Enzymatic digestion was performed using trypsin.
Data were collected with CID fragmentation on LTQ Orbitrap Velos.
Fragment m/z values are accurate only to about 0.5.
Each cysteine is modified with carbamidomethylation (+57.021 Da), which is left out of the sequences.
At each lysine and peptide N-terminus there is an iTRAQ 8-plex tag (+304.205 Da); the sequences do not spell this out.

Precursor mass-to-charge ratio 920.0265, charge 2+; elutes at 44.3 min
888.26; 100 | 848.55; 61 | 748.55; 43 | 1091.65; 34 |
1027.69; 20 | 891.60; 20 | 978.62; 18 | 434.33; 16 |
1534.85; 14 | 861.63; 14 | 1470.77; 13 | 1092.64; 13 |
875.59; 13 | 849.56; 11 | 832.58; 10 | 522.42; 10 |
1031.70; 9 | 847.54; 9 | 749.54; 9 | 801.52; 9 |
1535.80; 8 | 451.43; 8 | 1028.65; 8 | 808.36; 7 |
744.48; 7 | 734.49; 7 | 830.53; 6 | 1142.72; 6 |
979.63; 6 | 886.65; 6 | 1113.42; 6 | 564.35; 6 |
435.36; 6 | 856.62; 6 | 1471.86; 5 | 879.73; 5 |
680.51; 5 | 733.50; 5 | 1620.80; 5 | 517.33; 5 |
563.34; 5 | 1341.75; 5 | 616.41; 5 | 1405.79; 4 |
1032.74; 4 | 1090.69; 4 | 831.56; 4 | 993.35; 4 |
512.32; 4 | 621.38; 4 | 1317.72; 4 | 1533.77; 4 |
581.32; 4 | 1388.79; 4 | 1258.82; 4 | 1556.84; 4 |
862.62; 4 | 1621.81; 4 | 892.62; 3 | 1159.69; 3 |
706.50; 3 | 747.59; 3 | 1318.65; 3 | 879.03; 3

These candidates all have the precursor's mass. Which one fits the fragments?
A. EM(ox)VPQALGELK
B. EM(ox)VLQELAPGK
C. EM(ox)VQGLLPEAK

The answer is C. For the b and y ions, the match counts are 9 for A, 8 for B and 16 for C.

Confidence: 99%
Fragment ions: 434.33 is b1 | 435.36 is b1 13C | 451.43 is y1 | 522.42 is y2 | 563.34 is b2-H2O | 564.35 is b2-NH3 | 581.32 is b2 | 680.51 is b3 | 748.55 is y4 | 749.54 is y4 13C | 808.36 is b4 | 847.54 is b5-H2O | 848.55 is b5-NH3 | 849.56 is b5-NH3 13C | 861.63 is y5 | 862.62 is y5 13C | 978.62 is b6 | 979.63 is b6 13C | 1031.70 is y7 | 1032.74 is y7 13C | 1091.65 is b7 | 1092.64 is b7 13C | 1142.72 is y8-NH3 | 1159.69 is y8 | 1258.82 is y9 | 1317.72 is b9 | 1318.65 is b9 13C | 1405.79 is y10